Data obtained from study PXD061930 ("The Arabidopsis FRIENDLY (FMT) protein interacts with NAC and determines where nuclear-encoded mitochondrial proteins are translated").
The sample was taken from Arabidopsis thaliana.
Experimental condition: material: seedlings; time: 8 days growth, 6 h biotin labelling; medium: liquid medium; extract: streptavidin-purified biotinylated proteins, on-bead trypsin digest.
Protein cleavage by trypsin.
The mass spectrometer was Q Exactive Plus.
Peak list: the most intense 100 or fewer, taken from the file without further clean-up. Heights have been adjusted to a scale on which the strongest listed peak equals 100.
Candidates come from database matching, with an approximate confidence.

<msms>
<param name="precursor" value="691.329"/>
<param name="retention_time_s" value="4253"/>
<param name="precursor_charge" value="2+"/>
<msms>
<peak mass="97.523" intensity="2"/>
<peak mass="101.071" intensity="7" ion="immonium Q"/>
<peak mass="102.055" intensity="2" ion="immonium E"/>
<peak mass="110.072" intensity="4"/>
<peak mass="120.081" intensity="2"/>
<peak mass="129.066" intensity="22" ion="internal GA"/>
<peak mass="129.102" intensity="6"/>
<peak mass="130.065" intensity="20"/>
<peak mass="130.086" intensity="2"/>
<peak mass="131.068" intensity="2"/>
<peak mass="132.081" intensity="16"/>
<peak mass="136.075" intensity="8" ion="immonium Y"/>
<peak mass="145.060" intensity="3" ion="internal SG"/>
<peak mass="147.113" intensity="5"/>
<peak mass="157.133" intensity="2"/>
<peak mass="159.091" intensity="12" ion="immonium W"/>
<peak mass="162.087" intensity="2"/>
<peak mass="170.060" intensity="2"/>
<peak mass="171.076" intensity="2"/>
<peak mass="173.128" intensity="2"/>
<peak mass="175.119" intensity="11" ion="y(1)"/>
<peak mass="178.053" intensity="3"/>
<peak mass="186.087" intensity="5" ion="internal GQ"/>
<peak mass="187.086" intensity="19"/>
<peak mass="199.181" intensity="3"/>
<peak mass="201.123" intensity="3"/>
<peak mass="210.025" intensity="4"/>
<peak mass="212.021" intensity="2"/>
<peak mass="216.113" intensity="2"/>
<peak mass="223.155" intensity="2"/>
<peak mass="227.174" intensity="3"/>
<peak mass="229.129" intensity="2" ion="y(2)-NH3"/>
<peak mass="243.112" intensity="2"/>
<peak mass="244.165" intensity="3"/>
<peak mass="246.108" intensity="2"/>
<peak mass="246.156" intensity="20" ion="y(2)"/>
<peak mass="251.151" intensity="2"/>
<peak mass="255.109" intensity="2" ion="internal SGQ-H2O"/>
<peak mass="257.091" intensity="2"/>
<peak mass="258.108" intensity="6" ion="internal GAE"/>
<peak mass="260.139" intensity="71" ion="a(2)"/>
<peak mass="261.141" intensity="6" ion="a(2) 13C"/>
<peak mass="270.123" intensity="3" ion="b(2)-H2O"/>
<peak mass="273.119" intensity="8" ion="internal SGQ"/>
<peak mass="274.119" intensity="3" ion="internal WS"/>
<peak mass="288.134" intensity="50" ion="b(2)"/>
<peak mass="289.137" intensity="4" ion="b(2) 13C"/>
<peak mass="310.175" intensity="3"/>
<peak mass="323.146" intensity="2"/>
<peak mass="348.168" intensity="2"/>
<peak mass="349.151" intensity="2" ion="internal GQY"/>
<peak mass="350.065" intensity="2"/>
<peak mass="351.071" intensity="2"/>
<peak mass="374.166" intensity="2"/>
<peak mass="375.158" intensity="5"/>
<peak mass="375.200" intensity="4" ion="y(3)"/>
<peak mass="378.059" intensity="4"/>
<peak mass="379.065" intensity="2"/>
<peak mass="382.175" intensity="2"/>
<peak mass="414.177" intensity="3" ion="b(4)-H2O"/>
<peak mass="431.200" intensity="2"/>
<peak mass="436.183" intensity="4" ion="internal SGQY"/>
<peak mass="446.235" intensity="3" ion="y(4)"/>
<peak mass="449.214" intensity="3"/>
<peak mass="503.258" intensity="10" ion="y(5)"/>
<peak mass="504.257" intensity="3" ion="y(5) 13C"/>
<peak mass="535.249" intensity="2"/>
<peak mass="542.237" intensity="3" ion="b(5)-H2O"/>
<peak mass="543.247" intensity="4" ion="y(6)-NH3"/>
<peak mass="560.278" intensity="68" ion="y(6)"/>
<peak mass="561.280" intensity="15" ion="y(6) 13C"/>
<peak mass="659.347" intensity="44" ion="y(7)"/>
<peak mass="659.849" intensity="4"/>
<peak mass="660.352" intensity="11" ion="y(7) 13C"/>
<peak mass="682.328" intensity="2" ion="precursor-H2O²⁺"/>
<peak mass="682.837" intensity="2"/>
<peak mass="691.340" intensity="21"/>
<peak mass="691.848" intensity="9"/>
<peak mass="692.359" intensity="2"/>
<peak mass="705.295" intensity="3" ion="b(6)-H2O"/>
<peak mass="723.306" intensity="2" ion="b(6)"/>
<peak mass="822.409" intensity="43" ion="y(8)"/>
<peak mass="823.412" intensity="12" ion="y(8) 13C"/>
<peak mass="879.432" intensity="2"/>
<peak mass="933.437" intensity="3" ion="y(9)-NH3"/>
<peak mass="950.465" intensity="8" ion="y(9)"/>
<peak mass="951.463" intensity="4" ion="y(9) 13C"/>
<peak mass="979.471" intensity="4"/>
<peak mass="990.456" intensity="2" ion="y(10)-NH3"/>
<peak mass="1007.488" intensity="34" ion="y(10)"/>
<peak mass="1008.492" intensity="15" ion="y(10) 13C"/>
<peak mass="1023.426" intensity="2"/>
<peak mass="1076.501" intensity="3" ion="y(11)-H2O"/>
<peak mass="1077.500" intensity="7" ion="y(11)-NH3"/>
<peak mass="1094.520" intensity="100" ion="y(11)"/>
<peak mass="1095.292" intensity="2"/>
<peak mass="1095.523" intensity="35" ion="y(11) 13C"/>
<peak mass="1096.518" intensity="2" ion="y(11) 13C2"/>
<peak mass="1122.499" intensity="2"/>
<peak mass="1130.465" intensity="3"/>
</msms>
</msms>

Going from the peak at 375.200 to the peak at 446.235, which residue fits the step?
The distance between the peaks is 71.035, which fits the residue mass of alanine (A), 71.037.

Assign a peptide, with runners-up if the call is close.
TWSGQYVGGAEAR - 99%

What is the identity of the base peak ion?
At m/z 1094.520 the ion is y(11), which denotes the last 11 residues (SGQYVGGAEAR), charge 1+.

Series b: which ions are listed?
b2 and b6.